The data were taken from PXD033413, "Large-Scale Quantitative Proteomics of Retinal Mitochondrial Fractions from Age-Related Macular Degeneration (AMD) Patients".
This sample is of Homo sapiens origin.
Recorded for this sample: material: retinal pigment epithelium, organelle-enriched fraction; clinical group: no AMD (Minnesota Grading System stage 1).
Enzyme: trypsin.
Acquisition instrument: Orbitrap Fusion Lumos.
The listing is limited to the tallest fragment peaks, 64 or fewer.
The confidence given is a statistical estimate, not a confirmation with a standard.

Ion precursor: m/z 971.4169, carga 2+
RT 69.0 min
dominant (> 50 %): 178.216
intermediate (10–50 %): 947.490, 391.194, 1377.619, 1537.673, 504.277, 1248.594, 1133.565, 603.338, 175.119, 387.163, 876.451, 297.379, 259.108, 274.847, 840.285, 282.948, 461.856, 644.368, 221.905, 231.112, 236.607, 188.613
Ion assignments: 175.12 y1, 259.11 b2-H2O, 387.16 b3-H2O, 391.19 y3, 504.28 y4, 603.34 y5, 876.45 y7, 947.49 y8, 1133.57 y10, 1248.59 y11, 1377.62 y12, 1537.67 y13
Peptide candidates:
#1 EFQC[+57.0215]EDGEAC[+57.0215]IVLSER - 0.99
Theoretical neutral mass: 1940.8244 Da
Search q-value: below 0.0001
Protein: Sortilin-related receptor (SORL1, Q92673)
Protein positions: 1518-1533
Protein's organism: Homo sapiens
Order taken from the database: E1-Q3, G7-E8, C10-I11, S14-E15